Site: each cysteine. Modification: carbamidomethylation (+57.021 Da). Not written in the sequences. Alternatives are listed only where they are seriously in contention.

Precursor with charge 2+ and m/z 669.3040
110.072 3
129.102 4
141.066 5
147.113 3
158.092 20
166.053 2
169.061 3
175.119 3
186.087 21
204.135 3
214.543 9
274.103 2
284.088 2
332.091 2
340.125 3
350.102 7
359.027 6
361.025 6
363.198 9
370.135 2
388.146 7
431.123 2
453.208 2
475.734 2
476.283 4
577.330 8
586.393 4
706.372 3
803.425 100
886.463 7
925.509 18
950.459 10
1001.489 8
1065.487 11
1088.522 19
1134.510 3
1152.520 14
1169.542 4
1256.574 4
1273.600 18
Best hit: NASDM[+15.9949]PETITSR (0.99)
Mods: oxidation on M5; Calculated mass: 1336.5929 Da; Mass error: +0.4 ppm; Bond coverage: 9 of 11; Observed mass: 1336.593 Da; Order not fixed by the main ion series: N1-A2, T10-S11
Peak identities:
175.119	y1 +R
363.198	y3 +TS
476.283	y4 +I
577.330	y5 +T
706.372	y6 +E
803.425	y7 +P
950.459	y8 +M[+15.9949]
475.734	y8++
1065.487	y9 +D
1152.520	y10 +S
186.087	b2 +NA
388.146	b4 +SD
886.463	y8-CH4SO
1001.489	y9-CH4SO
1088.522	y10-CH4SO
1134.510	y10-H2O
169.061	b2-NH3
370.135	b4-H2O
158.092	a2
274.103	int(ASD)
332.091	int(SDM[+15.9949]-H2O)
350.102	int(SDM[+15.9949])

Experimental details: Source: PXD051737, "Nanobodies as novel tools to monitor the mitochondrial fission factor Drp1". The origin of the sample is Homo sapiens. Sample details: strain: U2OS; material: cell lysate pull-down (bound fraction); extract: nanotrap immunoprecipitation. Digested with trypsin. Data were collected on Q Exactive HF. Processing: isotope clusters collapsed and converted to charge 1; other peaks left as measured.